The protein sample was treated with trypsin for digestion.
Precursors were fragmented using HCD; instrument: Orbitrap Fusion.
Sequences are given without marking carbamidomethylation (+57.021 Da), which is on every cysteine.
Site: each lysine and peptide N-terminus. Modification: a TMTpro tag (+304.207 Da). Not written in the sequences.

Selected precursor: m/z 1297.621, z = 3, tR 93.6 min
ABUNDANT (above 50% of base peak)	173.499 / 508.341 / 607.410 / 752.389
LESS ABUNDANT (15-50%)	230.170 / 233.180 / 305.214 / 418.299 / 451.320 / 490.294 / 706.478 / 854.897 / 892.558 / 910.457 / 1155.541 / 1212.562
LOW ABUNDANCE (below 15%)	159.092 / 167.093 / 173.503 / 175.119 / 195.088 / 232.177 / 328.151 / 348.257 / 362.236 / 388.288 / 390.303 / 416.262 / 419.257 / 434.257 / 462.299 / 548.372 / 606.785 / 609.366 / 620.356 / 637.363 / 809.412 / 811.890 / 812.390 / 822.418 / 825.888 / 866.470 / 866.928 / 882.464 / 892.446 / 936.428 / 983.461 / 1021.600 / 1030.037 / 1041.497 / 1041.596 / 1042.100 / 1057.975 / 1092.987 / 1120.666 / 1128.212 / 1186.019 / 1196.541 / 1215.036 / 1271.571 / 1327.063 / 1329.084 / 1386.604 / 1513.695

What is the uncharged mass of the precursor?
3889.841 Da, calculated as (m/z − 1.00728) × 3.

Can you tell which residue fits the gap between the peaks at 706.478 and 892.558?
The separation is 186.080, consistent with tryptophan (W) at residue mass 186.079.

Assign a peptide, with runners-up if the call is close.
GGAFDGTMNGPFGHGYGEGAGEGIDDVEWVVGK
Confidence: 99%

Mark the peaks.
159.092,imm(W)
167.093,int GH-CO
195.088,int GH
305.214,cleaved tag
362.236,b(1)+
419.257,b(2)+
451.320,y(1)+
462.299,a(3)+
490.294,b(3)+
508.341,y(2)+
607.410,y(3)+
609.366,a(4)+
637.363,b(4)+
706.478,y(4)+
752.389,b(5)+
809.412,b(6)+
825.888,b(14)++
882.464,a(7)+
892.446,b(7)-H2O+
892.558,y(5)+
910.457,b(7)+
1021.600,y(6)+
1041.497,b(8)+
1092.987,b(20)++
1120.666,y(7)+
1155.541,b(9)+
1186.019,b(22)++
1212.562,b(10)+
1513.695,b(13)+

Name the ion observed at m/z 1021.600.
m/z 1021.600 is assigned as y(6)+, that is, the last 6 residues (EWVVGK), charge 1+.

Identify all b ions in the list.
b1, b2, b3, b4, b5, b6, b7, b8, b9, b10, b13, b14, b20 and b22.

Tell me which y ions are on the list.
y1, y2, y3, y4, y5, y6 and y7.